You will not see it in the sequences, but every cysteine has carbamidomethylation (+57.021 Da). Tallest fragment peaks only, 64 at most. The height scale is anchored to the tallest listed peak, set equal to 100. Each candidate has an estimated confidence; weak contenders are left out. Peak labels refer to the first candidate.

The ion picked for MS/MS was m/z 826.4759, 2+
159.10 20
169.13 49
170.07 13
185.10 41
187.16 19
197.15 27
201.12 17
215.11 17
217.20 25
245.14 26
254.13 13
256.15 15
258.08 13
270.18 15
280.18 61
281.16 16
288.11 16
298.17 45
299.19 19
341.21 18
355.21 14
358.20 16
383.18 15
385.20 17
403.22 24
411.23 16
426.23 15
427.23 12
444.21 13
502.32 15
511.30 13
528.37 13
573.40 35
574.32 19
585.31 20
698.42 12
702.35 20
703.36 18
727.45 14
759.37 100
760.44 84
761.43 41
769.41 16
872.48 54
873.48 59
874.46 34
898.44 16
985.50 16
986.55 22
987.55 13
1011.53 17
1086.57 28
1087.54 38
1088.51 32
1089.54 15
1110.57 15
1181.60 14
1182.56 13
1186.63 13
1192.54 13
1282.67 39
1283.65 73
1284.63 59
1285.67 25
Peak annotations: nothing assigned
Candidate sequences: unknown
Observed mass: 1650.937 Da

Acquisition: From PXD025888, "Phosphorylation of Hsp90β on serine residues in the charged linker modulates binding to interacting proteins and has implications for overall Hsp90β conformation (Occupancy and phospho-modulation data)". The sample under study is from Homo sapiens. The peptides were measured on Orbitrap Fusion. Fragment masses are of low resolution, good to about 0.5 m/z.